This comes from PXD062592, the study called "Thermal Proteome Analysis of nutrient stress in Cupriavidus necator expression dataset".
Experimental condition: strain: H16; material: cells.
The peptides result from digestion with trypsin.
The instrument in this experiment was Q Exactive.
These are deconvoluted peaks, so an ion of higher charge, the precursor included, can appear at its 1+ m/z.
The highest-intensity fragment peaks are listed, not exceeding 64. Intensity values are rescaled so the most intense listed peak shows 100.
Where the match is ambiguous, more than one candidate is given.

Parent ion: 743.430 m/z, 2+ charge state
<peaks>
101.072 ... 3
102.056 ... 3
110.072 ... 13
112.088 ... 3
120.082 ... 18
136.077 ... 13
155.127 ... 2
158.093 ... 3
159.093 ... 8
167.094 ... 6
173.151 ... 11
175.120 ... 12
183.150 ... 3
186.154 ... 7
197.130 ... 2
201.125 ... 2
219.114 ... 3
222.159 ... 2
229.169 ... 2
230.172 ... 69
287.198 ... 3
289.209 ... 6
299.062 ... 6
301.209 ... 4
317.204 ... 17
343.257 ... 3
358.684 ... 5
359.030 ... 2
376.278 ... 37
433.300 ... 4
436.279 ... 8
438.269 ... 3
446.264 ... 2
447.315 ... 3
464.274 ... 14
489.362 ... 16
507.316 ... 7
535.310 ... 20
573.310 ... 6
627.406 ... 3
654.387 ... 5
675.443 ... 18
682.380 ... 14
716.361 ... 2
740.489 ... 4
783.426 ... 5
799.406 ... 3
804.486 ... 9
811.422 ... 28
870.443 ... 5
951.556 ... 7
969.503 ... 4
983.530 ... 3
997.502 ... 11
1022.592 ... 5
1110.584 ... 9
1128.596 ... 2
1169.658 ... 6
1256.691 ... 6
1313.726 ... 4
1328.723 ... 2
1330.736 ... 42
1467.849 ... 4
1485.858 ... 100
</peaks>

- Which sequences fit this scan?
  [TMT6plex]-SFAFEWLK[TMT6plex]
Chance of being right: 99%

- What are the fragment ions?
  E immonium = 102.056, F immonium = 120.082, W immonium = 159.093, int FA = 219.114, whole tag = 230.172, a1 = 289.209, b1 = 317.204, y1 = 376.278, a2 = 436.279, b2-H2O = 446.264, b2 = 464.274, y2 = 489.362, a3 = 507.316, b3 = 535.310, a4 = 654.387, y3 = 675.443, b4 = 682.380, a5 = 783.426, y4 = 804.486, b5 = 811.422, y5 = 951.556, a6 = 969.503, b6 = 997.502, y6 = 1022.592, b7 = 1110.584, y7 = 1169.658, prec = 1485.858

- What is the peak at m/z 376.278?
  That peak, m/z 376.278, is y1: the last residue (K), charge 1+.

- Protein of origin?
  Class I SAM-dependent RNA methyltransferase (H16_A3133, Q0K713), residues 235 to 242.

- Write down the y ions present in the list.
  y1, y2, y3, y4, y5, y6 and y7.